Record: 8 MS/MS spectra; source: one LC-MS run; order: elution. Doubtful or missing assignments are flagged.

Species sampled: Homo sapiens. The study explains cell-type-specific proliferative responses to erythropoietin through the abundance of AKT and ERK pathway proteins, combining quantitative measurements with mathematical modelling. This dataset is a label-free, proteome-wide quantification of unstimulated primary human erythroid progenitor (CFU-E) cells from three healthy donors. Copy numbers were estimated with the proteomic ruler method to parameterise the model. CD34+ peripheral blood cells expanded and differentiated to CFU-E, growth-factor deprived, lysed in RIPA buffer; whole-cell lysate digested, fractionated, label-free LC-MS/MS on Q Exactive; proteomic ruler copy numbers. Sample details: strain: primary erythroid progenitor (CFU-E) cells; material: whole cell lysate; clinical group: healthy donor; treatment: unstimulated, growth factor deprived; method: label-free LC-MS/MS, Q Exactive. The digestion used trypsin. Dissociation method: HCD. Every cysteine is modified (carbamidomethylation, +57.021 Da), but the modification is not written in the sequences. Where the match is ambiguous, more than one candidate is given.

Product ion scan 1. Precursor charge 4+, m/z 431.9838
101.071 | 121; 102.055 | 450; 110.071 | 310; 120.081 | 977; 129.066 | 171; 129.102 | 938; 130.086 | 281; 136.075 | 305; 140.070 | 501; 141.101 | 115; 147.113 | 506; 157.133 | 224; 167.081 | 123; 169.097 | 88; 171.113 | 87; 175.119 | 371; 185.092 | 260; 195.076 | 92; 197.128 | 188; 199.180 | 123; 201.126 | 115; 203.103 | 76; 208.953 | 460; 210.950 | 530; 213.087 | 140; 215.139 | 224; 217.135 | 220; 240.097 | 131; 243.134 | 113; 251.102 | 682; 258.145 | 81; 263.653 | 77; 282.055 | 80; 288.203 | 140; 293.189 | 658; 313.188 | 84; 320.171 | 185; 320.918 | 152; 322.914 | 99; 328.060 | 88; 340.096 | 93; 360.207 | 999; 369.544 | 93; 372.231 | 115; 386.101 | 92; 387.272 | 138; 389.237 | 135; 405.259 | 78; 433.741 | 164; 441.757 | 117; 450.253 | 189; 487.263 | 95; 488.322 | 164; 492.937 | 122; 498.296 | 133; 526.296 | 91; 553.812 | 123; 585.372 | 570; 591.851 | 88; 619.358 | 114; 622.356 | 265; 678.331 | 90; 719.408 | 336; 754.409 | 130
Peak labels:
ion	m/z
y1-H2O	129.102
y1	147.113
a1	102.055
Imm-H	110.071
y1-NH3	130.086
b2-H2O	213.087
y3	389.237
y8^2	498.296
y6	754.409
y9-H2O^2	553.812
Imm-Q	101.071
y7^2	441.757
y10^2	619.358
y4	526.296
y5^2	313.188
y2-H2O	258.145
y4^2	263.653
a2	203.103
Best hit: ETEQLEIKEVHIEK (prob. 99%)
Modifications: none
Monoisotopic mass: 1723.8992 Da
Mass error: +4.0 ppm

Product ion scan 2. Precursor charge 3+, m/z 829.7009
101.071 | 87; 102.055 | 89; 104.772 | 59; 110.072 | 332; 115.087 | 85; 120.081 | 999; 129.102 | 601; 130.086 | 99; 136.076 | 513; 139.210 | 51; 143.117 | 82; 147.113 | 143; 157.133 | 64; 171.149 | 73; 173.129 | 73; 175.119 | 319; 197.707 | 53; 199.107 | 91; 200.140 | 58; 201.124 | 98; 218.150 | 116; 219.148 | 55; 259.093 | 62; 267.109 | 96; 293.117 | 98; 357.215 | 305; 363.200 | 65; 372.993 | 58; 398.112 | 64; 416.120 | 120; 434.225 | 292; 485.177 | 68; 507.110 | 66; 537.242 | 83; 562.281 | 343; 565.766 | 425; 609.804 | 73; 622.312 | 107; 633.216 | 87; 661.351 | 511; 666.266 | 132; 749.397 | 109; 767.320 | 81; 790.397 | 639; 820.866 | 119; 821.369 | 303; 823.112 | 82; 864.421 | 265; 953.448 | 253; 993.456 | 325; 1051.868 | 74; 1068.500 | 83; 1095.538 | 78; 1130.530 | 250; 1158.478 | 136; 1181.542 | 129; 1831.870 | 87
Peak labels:
ion	m/z
Imm-F	120.081
y7	790.397
y1-H2O	129.102
Imm-Y	136.076
y6	661.351
y5	562.281
b3	357.215
y4	434.225
y8	953.448
y1	147.113
b10	1158.478
y10	1181.542
y2	218.150
y1-NH3	130.086
y2-NH3	201.124
Imm-E	102.055
Imm-Q	101.071
b13^2	767.320
int(EE)	259.093
y2-H2O	200.140
Best hit: KLDPEEEDDSFNNYEVQSEAK as its M+1 isotope (prob. 90%)
Modifications: none
Monoisotopic mass: 2485.0769 Da

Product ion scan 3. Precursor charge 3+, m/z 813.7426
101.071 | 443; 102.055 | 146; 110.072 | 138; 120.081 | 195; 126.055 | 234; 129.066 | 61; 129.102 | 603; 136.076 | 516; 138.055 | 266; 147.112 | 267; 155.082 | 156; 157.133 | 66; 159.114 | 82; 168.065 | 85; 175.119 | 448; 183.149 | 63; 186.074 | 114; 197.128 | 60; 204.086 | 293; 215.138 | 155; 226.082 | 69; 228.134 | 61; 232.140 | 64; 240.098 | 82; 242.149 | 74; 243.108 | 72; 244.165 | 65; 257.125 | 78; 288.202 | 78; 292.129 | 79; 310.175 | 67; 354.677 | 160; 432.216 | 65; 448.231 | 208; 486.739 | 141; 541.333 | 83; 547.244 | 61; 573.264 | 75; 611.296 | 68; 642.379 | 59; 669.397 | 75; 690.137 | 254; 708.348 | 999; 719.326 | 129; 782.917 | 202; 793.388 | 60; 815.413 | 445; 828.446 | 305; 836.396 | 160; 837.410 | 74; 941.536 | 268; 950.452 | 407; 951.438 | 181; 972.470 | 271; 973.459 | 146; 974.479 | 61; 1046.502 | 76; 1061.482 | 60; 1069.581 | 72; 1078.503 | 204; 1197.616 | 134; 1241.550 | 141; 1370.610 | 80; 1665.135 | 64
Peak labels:
ion	m/z
y5	708.348
Imm-Y	136.076
y1	175.119
Imm-Q	101.071
y7	950.452
b8	828.446
b9	941.536
y3	448.231
y8	1078.503
y5^2	354.677
y6	836.396
Imm-E	102.055
y9	1241.550
b5	541.333
y2	288.202
b10	1069.581
y4	611.296
b14-NH3^2	793.388
y8-NH3	1061.482
b6	642.379
Best hit: KVAEITGEIQQYQNQPYCLR as its M+1 isotope (prob. 75%); alternatively KVAEITGEIQQ(deam)YQNQPYCLR (prob. 10%)

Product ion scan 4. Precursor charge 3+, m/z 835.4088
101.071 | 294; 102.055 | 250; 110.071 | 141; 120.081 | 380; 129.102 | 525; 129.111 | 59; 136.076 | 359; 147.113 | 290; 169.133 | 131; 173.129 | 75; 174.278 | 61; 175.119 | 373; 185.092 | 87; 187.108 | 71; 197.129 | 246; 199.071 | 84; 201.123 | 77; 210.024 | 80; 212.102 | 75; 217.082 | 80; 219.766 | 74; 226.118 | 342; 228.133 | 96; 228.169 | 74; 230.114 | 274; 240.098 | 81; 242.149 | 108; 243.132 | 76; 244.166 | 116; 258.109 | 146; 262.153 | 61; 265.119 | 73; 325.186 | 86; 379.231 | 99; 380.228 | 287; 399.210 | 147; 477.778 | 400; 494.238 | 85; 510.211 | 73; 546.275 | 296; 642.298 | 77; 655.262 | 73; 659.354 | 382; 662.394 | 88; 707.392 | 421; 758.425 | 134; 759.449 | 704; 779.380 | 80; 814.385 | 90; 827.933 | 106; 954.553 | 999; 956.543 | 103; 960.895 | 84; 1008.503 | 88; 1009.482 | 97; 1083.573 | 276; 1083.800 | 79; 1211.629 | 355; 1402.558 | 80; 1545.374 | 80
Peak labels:
ion	m/z
y8	954.553
y8^2	477.778
y5	659.354
Imm-F	120.081
y1	175.119
y4	546.275
a1	101.071
b2	230.114
Imm-E	102.055
y3	399.210
int(EGA)	258.109
Imm-H	110.071
y6	758.425
int(EGA-H2O)	240.098
b2-H2O	212.102
y2	262.153
Best hit: QTSEGANSTTDSIQEPVVLFHSR as its M+1 isotope (prob. 90%)
Modifications: none
Monoisotopic mass: 2502.1987 Da

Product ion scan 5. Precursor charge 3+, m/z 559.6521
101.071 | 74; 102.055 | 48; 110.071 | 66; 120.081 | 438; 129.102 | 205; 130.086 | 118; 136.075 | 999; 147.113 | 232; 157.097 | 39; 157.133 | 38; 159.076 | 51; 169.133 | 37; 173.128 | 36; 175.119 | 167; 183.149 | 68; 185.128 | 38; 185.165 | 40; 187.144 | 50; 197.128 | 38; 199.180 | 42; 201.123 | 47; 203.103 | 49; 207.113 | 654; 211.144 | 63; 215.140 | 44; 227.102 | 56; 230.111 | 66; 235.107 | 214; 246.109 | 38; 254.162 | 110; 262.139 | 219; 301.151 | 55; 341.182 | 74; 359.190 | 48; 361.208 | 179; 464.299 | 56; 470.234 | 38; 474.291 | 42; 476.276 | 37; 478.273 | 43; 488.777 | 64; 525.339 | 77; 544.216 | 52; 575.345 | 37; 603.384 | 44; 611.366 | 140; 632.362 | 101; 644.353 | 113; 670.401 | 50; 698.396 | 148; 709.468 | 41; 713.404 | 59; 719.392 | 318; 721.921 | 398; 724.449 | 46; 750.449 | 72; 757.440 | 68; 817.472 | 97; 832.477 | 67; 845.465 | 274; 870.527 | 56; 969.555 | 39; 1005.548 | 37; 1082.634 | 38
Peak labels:
ion	m/z
Imm-Y	136.075
a2	207.113
Imm-F	120.081
y13^2	721.921
y7	719.392
b7	845.465
y1	147.113
y2	262.139
b2	235.107
y1-H2O	129.102
y3	361.208
b6	698.396
int(PRPIF)	611.366
y1-NH3	130.086
int(PR)	254.162
y6	632.362
a7	817.472
int(PI-CO)	183.149
y14^2	757.440
y8	832.477
int(PI)	211.144
y13-NH3^2	713.404
int(PRPI)	464.299
int(GT)	159.076
a6	670.401
int(TI-CO)	187.144
int(ISGT)	359.190
int(IS)	201.123
int(PRPIFI)	724.449
int(TI)	215.140
y4	474.291
int(SGT)	246.109
int(TI-H2O)	197.128
int(IS-CO)	173.128
Best hit: YAPRPIFISGTIVDK (prob. 99%)
Modifications: none
Monoisotopic mass: 1675.9297 Da
Mass error: +2.8 ppm

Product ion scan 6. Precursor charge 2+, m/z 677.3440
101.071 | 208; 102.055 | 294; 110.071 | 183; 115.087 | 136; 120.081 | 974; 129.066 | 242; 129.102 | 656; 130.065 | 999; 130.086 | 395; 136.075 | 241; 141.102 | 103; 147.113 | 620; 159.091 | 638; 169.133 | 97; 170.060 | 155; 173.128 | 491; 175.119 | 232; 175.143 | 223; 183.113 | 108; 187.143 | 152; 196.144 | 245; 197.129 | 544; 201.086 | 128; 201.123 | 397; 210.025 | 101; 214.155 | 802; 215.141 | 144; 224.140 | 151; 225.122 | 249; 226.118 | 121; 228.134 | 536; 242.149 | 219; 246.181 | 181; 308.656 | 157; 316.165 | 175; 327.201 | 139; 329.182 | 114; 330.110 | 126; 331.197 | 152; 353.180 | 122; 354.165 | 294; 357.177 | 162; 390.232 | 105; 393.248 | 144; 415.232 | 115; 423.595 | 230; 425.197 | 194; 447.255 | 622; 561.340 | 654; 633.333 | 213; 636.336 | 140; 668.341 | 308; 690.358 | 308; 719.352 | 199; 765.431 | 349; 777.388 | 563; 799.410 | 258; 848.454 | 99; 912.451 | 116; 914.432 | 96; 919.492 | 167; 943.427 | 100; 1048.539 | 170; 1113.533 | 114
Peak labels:
ion	m/z
Imm-F	120.081
a2	214.155
y1-H2O	129.102
y5	561.340
y4-NH3	447.255
y1	147.113
y1-NH3	130.086
y7	765.431
p-H2O^2	668.341
b3-NH3	354.165
Imm-E	102.055
b2-NH3	225.122
b2	242.149
a1	101.071
y2	246.181
int(FPA)	316.165
y10-CH4SO	1048.539
b2-H2O	224.140
y3	393.248
b3-H2O	353.180
int(PAFV)	415.232
b9-H2O	943.427
Best hit: QIEAM(ox)GFPAFVK (prob. 90%)
Modifications: oxidation on M5
Monoisotopic mass: 1352.6799 Da
Mass error: -4.7 ppm

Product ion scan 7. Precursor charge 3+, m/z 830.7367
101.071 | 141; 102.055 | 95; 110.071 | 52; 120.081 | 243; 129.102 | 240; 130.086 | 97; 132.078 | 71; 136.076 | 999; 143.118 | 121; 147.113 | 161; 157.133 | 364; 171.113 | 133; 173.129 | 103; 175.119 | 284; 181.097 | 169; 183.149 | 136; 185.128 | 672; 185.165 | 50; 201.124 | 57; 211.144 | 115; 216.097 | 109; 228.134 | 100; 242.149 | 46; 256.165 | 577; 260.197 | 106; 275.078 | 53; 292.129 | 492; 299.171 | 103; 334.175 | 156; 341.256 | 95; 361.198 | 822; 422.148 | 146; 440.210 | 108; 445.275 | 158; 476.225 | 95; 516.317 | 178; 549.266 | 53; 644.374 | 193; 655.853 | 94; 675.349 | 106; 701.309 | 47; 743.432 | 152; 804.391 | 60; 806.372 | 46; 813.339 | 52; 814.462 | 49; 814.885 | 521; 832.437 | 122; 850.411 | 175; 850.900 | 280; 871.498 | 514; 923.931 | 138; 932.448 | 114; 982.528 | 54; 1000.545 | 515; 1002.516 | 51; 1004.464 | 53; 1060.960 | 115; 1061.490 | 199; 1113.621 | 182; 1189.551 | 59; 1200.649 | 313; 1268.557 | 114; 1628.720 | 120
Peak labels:
ion	m/z
y2	361.198
b2	185.128
b3	256.165
y14^2	814.885
a2	157.133
y1	175.119
Imm-F	120.081
y9	1061.490
y15^2	850.411
int(NCF)	422.148
Imm-Q	101.071
y16^2	923.931
y18^2	1060.960
y8	932.448
int(PIND)	440.210
y5	675.349
int(ALN)	299.171
y3	476.225
Imm-E	102.055
y6	804.391
y10	1189.551
y12-NH3^2	701.309
y14-NH3^2	806.372
Best hit: ALALNCFAPINDQEGAEAKDWR as its M+1 isotope (prob. 90%)
Modifications: only the fixed ones
Monoisotopic mass: 2488.1805 Da

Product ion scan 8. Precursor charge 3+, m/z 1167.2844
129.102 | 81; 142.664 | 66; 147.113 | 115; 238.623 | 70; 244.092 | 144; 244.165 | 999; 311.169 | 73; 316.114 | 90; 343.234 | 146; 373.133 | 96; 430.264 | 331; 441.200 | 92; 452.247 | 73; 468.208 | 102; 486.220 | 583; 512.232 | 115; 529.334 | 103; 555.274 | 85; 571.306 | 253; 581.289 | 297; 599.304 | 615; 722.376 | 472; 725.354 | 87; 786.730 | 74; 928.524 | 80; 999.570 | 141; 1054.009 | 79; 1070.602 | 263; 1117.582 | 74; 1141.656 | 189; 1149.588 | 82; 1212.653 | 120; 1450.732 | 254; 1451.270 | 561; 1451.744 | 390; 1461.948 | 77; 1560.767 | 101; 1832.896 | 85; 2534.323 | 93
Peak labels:
ion	m/z
y2	244.165
b6	599.304
b5	486.220
y4	430.264
b6-H2O	581.289
a6	571.306
y12	1141.656
y3	343.234
b3	244.092
y1	147.113
int(PPEST)	512.232
y5	529.334
b5-H2O	468.208
b4	373.133
int(GEE)	316.114
y1-H2O	129.102
Best hit: GGEELLPPESTPIPANLSQNLEAAAATQVAVSVPK as its M+1 isotope (prob. 60%); alternatively GGEELLPPESTPIPANLSQN(deam)LEAAAATQVAVSVPK (prob. 15%); alternatively GGEELLPPESTPIPAN(deam)LSQNLEAAAATQVAVSVPK (prob. 10%)